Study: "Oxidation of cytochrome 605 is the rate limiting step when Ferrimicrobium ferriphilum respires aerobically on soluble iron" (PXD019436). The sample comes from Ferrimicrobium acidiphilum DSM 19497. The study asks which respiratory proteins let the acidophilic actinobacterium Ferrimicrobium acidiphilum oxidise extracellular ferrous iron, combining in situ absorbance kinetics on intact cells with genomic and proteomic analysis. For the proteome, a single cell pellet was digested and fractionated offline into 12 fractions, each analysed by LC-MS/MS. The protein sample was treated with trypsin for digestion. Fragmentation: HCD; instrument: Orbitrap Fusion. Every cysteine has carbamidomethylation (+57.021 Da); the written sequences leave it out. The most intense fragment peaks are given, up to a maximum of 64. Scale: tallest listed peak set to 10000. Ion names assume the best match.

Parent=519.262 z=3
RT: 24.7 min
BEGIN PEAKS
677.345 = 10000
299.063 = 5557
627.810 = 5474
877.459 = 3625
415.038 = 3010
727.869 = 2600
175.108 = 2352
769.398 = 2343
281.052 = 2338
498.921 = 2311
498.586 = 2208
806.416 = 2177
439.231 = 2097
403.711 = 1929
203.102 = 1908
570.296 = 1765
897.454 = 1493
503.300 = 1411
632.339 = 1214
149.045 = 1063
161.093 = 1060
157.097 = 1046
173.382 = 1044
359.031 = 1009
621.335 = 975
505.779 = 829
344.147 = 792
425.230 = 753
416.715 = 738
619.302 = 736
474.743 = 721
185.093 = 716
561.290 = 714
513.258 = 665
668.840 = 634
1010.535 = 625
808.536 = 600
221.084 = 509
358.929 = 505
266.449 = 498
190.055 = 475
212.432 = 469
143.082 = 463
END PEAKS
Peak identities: y4 at 503.300, y5 +E at 632.339, y6 +H at 769.398, y7 +Q at 897.454, y8 +I at 1010.535, y8++ at 505.779, y9++ +E at 570.296, y10++ +D at 627.810, y11++ +V at 677.345, y12++ +T at 727.869, b2 +TT at 203.102, y9-H2O++ at 561.290, y10-NH3++ at 619.302, b2-H2O at 185.093, a2 at 175.108, p-H2O+++ at 513.258, int VDE at 344.147
What it could be:
- TTVDEIQHESLQR (secure)
Mods: none
Calculated mass: 1554.7638 Da
Protein match: Electron transfer flavoprotein small subunit (acrB, A0A0D8FYD4)
Location: 222-234
Precursor neutral mass: 1554.764 Da
Stretches of unproven order: S10-R13